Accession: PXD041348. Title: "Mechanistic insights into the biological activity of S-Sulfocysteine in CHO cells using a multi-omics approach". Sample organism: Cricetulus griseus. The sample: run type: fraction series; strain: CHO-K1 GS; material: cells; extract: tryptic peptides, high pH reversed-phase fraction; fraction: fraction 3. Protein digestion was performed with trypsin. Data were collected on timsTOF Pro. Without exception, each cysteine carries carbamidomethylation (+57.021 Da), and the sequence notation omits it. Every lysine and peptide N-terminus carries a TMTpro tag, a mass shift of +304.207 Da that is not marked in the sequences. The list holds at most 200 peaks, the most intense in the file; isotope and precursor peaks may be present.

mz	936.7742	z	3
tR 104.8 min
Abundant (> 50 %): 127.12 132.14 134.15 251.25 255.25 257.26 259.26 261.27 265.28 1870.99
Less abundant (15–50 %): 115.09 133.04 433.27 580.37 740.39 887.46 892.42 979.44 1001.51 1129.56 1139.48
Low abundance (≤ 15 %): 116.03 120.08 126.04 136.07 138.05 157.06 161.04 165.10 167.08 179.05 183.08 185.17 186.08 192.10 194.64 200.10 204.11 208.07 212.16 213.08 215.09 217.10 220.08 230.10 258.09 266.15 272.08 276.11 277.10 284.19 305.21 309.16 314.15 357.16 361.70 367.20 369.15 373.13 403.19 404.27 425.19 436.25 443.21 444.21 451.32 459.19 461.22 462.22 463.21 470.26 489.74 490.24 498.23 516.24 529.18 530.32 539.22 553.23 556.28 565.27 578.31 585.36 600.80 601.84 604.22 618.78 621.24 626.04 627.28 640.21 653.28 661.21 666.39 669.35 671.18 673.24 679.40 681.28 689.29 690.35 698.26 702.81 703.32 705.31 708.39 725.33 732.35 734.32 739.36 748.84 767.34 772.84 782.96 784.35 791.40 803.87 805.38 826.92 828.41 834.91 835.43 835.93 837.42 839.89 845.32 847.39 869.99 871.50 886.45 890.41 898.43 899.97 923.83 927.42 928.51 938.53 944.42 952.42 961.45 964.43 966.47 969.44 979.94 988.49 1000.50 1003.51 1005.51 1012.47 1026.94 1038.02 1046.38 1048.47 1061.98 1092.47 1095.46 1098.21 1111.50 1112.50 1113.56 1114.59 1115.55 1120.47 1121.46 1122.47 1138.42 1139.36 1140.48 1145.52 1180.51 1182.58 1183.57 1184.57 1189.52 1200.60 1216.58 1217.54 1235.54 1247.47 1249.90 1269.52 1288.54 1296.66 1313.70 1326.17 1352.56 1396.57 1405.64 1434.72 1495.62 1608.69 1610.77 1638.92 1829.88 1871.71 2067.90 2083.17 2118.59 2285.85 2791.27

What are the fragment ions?
451.32 y1 +K | 580.37 y2 +E | 740.39 y3 +C | 887.46 y4 +F | 1001.51 y5 +N | 1129.56 y6 +Q | 565.27 y6^2 | 1200.60 y7 +A | 600.80 y7^2 | 1313.70 y8 +I | 835.43 y11^2 +PCV | 1829.88 y12 +C | 433.27 b1 +Q | 530.32 b2 +P | 690.35 b3 +C | 805.38 b4 +D | 892.42 b5 +S | 979.44 b6 +S | 1139.48 b7 +C | 1396.57 b9 +PC | 1495.62 b10 +V | 1608.69 b11 +I | 361.70 y3-18^2 | 556.28 y6-18^2 | 1182.58 y7-18 | 1183.57 y7-17 | 1296.66 y8-17 | 826.92 y11-17^2 | 961.45 b6-18 | 1121.46 b7-18 | 314.15 internal-AQN | 357.16 internal-PCV | 120.08 Imm-F | 133.04 Imm-C(cam) | 127.12 tag reporter | 132.14 tag reporter | 134.15 tag reporter | 835.93 y11^2 isotope | 1122.47 b7-18 isotope | 1140.48 b7 isotope

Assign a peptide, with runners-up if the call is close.
QPCDSSCPCVIAQNFCEK - near certain